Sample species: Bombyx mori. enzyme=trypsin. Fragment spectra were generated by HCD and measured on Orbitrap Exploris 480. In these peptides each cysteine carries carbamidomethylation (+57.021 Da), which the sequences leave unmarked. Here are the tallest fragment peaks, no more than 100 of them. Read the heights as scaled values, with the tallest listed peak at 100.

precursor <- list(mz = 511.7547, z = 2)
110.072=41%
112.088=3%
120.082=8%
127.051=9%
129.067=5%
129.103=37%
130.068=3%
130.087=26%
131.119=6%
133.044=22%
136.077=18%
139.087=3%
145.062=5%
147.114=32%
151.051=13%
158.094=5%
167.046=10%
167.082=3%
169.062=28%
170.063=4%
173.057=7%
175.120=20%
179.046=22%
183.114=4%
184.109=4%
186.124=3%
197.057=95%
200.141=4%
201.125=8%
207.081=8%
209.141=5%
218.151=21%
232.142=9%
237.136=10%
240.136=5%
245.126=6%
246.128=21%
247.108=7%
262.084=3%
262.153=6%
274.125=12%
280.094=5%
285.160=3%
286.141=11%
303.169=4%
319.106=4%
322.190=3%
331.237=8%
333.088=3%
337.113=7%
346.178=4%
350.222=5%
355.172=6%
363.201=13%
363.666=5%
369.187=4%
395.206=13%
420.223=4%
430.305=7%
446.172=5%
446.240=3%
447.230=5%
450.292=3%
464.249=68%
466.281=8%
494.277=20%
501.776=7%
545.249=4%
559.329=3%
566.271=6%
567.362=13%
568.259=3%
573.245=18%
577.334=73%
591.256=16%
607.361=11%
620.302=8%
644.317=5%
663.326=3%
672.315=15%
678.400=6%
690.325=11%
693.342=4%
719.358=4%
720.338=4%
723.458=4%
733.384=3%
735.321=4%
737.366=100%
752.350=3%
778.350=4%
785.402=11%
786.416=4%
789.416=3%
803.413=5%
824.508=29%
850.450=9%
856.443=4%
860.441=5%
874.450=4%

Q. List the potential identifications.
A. GDICITTSR, 99%

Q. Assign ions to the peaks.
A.
112.088	R-NH3 immonium
133.044	C(cam) immonium
145.062	a2
158.094	y1-NH3
173.057	b2
175.120	y1
245.126	y2-NH3
262.153	y2
286.141	b3
346.178	y3-NH3
363.201	y3
369.187	y6^2
446.172	b4
446.240	y4-H2O
464.249	y4
559.329	y5-H2O
577.334	y5
719.358	y6-H2O
720.338	y6-NH3
737.366	y6
850.450	y7

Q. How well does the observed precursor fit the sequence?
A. Theoretical m/z = 511.7504, thus error = +8.4 ppm.

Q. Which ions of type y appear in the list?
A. y1, y2, y3, y4, y5, y6 and y7.

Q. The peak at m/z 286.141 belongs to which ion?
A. m/z 286.141 corresponds to b3, i.e. the first 3 residues (GDI), charge 1+.

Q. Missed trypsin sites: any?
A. The peptide contains none.